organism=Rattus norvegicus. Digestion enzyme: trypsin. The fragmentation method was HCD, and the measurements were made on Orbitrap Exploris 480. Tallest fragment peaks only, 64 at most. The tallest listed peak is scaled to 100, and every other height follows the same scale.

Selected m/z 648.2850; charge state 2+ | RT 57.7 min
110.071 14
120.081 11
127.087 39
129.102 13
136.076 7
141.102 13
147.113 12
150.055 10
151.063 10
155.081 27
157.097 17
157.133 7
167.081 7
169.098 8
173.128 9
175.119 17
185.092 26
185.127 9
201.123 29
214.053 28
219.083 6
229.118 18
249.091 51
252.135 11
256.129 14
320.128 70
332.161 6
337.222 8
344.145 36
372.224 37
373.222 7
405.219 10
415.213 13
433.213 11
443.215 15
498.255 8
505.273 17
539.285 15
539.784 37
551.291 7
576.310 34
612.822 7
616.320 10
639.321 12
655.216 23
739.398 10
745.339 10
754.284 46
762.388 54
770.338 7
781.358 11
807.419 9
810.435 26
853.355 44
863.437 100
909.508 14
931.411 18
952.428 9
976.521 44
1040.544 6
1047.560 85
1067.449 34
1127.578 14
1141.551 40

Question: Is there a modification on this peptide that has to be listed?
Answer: Yes, report methylthio (MMTS) blocking on C10.

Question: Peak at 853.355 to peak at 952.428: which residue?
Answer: A difference of 99.073 is observed; it matches valine (V), residue mass 99.068.

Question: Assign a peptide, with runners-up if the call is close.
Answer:
  VEDVVVSDEC(mmts)R (very high)

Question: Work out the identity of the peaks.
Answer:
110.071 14 none
120.081 11 none
127.087 39 none
129.102 13 none
136.076 7 none
141.102 13 none
147.113 12 none
150.055 10 none
151.063 10 none
155.081 27 none
157.097 17 none
157.133 7 none
167.081 7 none
169.098 8 none
173.128 9 none
175.119 17 y1
185.092 26 none
185.127 9 none
201.123 29 a2
214.053 28 none
219.083 6 none
229.118 18 b2
249.091 51 none
252.135 11 none
256.129 14 none
320.128 70 none
332.161 6 none
337.222 8 none
344.145 36 b3
372.224 37 none
373.222 7 none
405.219 10 none
415.213 13 none
433.213 11 none
443.215 15 b4
498.255 8 none
505.273 17 none
539.285 15 none
539.784 37 none
551.291 7 none
576.310 34 none
612.822 7 none
616.320 10 none
639.321 12 none
655.216 23 y5
739.398 10 none
745.339 10 none
754.284 46 y6
762.388 54 none
770.338 7 none
781.358 11 none
807.419 9 none
810.435 26 none
853.355 44 y7
863.437 100 none
909.508 14 none
931.411 18 none
952.428 9 y8
976.521 44 none
1040.544 6 none
1047.560 85 none
1067.449 34 y9
1127.578 14 none
1141.551 40 none
Another precursor seems to contribute: TM(ox)ALTWASSGVR (2+, m/z 648.33): 249.091 = b2, 320.128 = b3, 433.213 = b4, 505.273 = y5, 576.310 = y6, 762.388 = y7, 863.437 = y8, 976.521 = y9, 1047.560 = y10